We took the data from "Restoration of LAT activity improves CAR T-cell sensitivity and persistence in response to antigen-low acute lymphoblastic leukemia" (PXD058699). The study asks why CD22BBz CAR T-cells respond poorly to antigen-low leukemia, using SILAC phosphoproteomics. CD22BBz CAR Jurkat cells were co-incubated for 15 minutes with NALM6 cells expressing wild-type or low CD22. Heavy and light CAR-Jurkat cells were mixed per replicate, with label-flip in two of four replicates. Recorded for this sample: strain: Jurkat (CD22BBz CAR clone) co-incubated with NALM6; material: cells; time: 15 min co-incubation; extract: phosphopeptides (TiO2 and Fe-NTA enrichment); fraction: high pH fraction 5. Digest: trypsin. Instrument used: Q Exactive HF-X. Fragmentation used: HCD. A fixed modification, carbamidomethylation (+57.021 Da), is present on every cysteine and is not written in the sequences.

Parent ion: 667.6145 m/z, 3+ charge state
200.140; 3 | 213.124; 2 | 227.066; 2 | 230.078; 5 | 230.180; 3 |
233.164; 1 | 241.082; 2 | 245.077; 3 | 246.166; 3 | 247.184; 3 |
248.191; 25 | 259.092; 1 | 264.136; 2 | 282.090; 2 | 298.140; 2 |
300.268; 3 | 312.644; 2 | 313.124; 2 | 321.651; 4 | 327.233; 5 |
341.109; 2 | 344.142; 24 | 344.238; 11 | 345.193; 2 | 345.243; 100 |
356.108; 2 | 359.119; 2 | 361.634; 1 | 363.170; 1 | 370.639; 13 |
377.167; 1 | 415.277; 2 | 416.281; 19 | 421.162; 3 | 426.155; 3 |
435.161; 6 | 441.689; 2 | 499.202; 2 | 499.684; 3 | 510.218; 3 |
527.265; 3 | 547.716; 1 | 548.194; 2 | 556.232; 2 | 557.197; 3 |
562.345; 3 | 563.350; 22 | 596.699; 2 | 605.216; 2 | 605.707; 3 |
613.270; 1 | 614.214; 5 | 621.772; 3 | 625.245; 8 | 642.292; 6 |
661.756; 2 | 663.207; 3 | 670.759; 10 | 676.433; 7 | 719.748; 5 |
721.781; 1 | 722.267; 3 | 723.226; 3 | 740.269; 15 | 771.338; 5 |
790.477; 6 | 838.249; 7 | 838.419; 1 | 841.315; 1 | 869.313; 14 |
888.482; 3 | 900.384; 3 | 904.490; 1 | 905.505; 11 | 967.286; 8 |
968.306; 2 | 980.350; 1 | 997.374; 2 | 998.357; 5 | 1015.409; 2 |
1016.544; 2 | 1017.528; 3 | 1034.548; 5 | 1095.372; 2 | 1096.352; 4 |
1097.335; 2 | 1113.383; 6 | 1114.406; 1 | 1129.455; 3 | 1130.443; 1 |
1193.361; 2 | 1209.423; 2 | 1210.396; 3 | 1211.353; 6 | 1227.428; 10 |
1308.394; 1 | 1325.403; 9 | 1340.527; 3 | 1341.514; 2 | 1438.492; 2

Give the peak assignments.
227.066 [DE-H2O internal], 230.078 [DN internal], 230.180 [y2-H2O], 241.082 [EE-H2O internal], 245.077 [DE internal], 246.166 [b2-H3PO4], 248.191 [y2], 259.092 [EE internal], 313.124 [b5-H3PO4²⁺], 327.233 [y3-H2O], 341.109 [EDN-H2O internal], 344.142 [b2], 345.243 [y3], 359.119 [EDN internal], 370.639 [b6-H3PO4²⁺], 416.281 [y4], 435.161 [b7-H3PO4²⁺], 499.684 [b8-H3PO4²⁺], 510.218 [b4-H3PO4], 557.197 [b9-H3PO4²⁺], 563.350 [y5], 614.214 [b10-H3PO4²⁺], 625.245 [b5-H3PO4], 663.207 [b10²⁺], 670.759 [b11-H3PO4²⁺], 676.433 [y6], 719.748 [b11²⁺], 723.226 [b5], 740.269 [b6-H3PO4], 790.477 [y7], 838.249 [b6], 869.313 [b7-H3PO4], 888.482 [y8-NH3], 905.505 [y8], 967.286 [b7], 998.357 [b8-H3PO4], 1016.544 [y9-H2O], 1017.528 [y9-NH3], 1034.548 [y9], 1113.383 [b9-H3PO4], 1193.361 [b9-H2O], 1211.353 [b9], 1227.428 [b10-H3PO4], 1325.403 [b10], 1438.492 [b11]

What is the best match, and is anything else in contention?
{"R(+6)T(ph)PS(ph)DDEEDNLFAPPK(+4)": "99%"}

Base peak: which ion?
The peak at m/z 345.243 is y3: the last 3 residues (PPK), charge 1+.

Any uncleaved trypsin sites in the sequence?
The peptide contains none.